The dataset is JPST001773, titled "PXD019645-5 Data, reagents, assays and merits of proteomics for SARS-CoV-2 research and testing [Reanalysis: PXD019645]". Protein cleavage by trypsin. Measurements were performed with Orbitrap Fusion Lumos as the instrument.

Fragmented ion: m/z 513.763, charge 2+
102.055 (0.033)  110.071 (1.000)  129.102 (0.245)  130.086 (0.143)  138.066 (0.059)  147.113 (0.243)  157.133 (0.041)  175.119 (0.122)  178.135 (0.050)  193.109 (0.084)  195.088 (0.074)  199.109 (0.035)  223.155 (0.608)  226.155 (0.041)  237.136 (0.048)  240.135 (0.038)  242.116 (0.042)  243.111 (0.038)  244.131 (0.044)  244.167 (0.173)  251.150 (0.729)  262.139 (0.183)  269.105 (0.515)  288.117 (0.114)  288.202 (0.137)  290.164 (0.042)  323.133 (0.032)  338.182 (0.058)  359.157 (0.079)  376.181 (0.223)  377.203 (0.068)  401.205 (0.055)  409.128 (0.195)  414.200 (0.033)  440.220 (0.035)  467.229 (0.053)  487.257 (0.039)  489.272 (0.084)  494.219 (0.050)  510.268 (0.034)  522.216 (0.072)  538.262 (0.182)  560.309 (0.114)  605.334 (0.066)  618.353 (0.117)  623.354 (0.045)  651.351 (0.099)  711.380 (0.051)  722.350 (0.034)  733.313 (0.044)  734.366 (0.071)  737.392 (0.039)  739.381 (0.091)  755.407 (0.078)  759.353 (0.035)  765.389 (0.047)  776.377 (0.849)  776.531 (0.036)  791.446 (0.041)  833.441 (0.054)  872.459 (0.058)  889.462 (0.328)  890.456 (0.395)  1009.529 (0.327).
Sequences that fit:
1) HLSEALNDK | 99%
Formula: C43H71N13O16; Explained intensity: 62%; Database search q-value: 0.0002; Observed mass: 1025.511 Da
Explained peaks: 147.113 (y1) | 262.139 (y2) | 376.181 (y3) | 489.272 (y4) | 560.309 (y5) | 776.377 (y7) | 889.462 (y8) | 251.150 (b2) | 338.182 (b3) | 467.229 (b4) | 538.262 (b5) | 651.351 (b6) | 765.389 (b7) | 129.102 (y1-H2O) | 130.086 (y1-NH3) | 244.131 (y2-H2O) | 359.157 (y3-NH3) | 759.353 (y7-NH3) | 223.155 (a2) | 510.268 (a5) | 623.354 (a6) | 737.392 (a7) | 288.117 (internal SEA) | 401.205 (internal LSEA) | 414.200 (internal ALND) | 102.055 (immonium E) | 110.071 (immonium H)